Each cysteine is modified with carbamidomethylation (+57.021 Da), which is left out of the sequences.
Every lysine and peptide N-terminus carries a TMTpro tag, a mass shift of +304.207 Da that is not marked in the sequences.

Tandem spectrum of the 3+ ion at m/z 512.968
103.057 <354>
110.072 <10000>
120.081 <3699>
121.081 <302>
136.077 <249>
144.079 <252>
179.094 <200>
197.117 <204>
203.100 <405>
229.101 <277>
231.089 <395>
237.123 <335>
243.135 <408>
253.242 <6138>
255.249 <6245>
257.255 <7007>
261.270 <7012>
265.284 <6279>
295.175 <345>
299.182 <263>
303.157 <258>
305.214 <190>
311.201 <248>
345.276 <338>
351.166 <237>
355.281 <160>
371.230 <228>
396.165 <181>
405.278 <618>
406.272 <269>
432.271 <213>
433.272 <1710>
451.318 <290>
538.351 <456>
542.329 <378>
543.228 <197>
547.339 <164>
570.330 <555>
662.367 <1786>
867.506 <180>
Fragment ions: 451.318 (y1 +K); 538.351 (y2 +S); 547.339 (b2 +EL); 662.367 (b3 +D); 110.072 (imm. H); 305.214 (intact tag)
Best candidate: ELDHSISK (90%)
Modified residues: only the fixed ones
Elemental formula: C55[13C]14H115N13[15N]4O21
Monoisotopic mass: 1535.8805 Da
Bonds covered: 4 of 7
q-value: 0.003
Source protein: Structural maintenance of chromosomes protein (Smc2, A0A9J7JAN7)
Protein positions: 912-919
Protein's organism: Cricetulus griseus
Measured neutral mass: 1535.882 Da
Order not shown by the fragments: E1-L2, H4-I6

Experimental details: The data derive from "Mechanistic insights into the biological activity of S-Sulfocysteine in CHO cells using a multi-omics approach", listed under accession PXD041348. The sample is from Cricetulus griseus. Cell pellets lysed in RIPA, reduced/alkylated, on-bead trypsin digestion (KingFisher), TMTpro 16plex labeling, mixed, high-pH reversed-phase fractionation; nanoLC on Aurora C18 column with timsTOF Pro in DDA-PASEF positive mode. Experimental condition: run type: fraction series; strain: CHO-K1 GS; material: cells; extract: tryptic peptides, high pH reversed-phase fraction; fraction: fraction 2. Proteins were proteolysed with trypsin. Acquisition was done on timsTOF Pro.